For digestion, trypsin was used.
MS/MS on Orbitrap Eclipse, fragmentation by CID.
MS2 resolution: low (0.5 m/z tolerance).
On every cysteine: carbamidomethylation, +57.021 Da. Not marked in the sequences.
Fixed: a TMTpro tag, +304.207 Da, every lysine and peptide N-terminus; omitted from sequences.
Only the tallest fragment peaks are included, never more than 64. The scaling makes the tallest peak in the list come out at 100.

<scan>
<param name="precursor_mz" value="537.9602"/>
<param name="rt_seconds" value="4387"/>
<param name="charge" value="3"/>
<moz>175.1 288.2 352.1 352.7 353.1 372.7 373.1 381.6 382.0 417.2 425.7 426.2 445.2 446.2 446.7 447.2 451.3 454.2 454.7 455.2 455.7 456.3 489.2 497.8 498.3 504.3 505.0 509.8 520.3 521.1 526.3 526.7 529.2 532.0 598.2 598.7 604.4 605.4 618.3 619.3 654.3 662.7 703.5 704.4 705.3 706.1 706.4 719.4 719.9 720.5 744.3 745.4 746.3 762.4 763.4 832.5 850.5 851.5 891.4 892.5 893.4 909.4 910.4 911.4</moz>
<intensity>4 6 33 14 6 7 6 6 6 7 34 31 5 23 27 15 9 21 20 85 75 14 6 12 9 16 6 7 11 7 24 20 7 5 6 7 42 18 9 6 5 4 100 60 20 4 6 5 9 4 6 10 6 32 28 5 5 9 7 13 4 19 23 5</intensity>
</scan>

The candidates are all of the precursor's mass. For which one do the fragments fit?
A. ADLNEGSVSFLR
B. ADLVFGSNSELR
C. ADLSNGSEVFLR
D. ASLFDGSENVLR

Choose B, ADLVFGSNSELR. In terms of matched b and y ions, the counts are 4 for A, 15 for B, 4 for C and 3 for D.

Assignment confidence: very strong, 99%
Fragment ions: 703.5 is b4, 455.2 is y8++, 704.4 is b4 13C, 604.4 is b3, 762.4 is y7, 446.7 is y8-NH3++ or y8-H2O++, 454.2 is b6++, 909.4 is y8, 605.4 is b3 13C, 504.3 is y4, 892.5 is y8-NH3, 497.8 is b7++, 745.4 is y7-NH3, 618.3 is y5, 719.9 is b11++, 891.4 is y8-H2O, 417.2 is y3, 288.2 is y2, 505.0 is y9++, 744.3 is y7-H2O, 381.6 is y7++, 746.3 is y7-NH3 13C, 832.5 is b5-H2O, 850.5 is b5, 175.1 is y1, 893.4 is y8-NH3 13C